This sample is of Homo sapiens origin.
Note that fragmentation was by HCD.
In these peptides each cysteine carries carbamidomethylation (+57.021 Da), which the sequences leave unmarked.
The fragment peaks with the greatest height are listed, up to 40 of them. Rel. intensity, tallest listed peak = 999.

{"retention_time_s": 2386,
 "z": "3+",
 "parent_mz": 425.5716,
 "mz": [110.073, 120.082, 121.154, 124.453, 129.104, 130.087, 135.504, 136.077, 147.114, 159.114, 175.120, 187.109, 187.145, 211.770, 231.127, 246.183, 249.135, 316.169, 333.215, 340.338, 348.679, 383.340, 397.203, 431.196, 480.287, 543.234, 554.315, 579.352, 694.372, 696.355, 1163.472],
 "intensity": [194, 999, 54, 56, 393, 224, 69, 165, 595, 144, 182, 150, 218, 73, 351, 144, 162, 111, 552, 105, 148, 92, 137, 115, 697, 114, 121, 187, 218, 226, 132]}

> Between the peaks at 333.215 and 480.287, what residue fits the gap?
Peak-to-peak difference 147.072; matches phenylalanine (F), residue mass 147.068.

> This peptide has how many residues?
11 residues.

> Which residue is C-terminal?
K, lysine.

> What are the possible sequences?
KHMLADVFSVK
Posterior probability: 99%
Runners-up: none

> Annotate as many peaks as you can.
mz,ion
110.073,imm(H)
120.082,imm(F)
129.104,y1-H2O
130.087,y1-NH3
147.114,y1
159.114,int(SV-CO)
187.109,int(SV)
246.183,y2
249.135,b2-NH3
316.169,int(MLA)
333.215,y3
348.679,b6(2+)
397.203,b3
431.196,int(MLAD)
480.287,y4
579.352,y5
694.372,y6
696.355,b6

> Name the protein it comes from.
Translin-associated protein X (TSNAX, Q99598), residues 269 to 279.

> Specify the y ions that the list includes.
y1, y2, y3, y4, y5 and y6.

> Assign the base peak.
The signal at m/z 120.082 is annotated imm(F): the immonium ion of phenylalanine.